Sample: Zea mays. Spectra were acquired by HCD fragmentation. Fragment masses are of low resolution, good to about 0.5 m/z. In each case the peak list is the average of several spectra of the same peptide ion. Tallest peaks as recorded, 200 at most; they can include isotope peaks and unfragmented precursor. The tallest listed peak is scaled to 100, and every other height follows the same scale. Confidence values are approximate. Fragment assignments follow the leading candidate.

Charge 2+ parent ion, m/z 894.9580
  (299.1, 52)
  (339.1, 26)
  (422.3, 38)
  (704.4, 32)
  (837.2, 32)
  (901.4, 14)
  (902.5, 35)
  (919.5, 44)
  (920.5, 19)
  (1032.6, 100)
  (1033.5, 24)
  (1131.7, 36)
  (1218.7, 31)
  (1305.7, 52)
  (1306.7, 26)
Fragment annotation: 1032.6 [y9]; 299.1 [b3]; 1305.7 [y12]; 919.5 [y8]; 1131.7 [y10]; 902.5 [y8-NH3]; 704.4 [y6]; 1218.7 [y11]; 1306.7 [y12 isotope]; 339.1 [b4-NH3]; 1033.5 [y9 isotope]; 920.5 [y8 isotope]; 901.4 [y8-H2O]
ID: ANIGQSSVLQSSENNLK (90%)
Modifications: none
Monoisotopic mass: 1787.9014 Da
Intensity explained: 88%
Order taken from the database: A1-I3, G4-Q5, Q10-S11, S12-K17